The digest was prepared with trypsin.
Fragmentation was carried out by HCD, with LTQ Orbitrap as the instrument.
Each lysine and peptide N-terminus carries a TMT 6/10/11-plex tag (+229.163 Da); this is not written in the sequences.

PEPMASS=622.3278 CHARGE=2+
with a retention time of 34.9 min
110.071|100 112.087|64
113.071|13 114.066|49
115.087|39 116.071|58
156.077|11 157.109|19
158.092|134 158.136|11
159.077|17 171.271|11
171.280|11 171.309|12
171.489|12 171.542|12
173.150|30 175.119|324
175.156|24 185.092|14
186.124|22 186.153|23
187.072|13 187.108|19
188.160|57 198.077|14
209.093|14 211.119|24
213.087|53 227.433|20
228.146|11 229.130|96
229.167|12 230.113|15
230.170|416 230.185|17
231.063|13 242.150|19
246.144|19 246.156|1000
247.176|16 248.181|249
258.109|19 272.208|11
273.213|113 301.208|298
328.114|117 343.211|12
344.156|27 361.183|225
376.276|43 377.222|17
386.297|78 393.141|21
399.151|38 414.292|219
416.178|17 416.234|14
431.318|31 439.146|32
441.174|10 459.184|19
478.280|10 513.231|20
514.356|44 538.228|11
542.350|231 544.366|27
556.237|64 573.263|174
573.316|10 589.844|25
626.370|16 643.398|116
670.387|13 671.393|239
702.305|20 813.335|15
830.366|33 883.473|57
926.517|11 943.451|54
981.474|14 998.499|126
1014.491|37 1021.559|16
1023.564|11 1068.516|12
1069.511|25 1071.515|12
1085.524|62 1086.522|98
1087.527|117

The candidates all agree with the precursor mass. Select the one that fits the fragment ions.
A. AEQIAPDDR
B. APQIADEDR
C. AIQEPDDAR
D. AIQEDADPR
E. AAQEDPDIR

C, that is, AIQEPDDAR.

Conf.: very high
Explained peaks: 175.12 = y(1) | 246.16 = y(2) | 361.18 = y(3) | 573.26 = y(5) | 702.31 = y(6) | 830.37 = y(7) | 943.45 = y(8) | 301.21 = b(1) | 414.29 = b(2) | 542.35 = b(3) | 671.39 = b(4) | 883.47 = b(6) | 998.50 = b(7) | 157.11 = y(1)-H2O | 158.09 = y(1)-NH3 | 228.15 = y(2)-H2O | 229.13 = y(2)-NH3 | 344.16 = y(3)-NH3 | 459.18 = y(4)-NH3 | 556.24 = y(5)-NH3 | 813.34 = y(7)-NH3 | 981.47 = b(7)-NH3 | 273.21 = a(1) | 386.30 = a(2) | 514.36 = a(3) | 643.40 = a(4) | 159.08 = int(DA-CO) | 185.09 = int(PD-CO) | 187.07 = int(DA) | 213.09 = int(PD) | 230.11 = int(QE-CO) | 231.06 = int(DD) | 242.15 = int(IQ) | 258.11 = int(QE) | 328.11 = int(PDD) | 399.15 = int(PDDA) | 112.09 = imm. R-NH3 | 230.17 = cleaved tag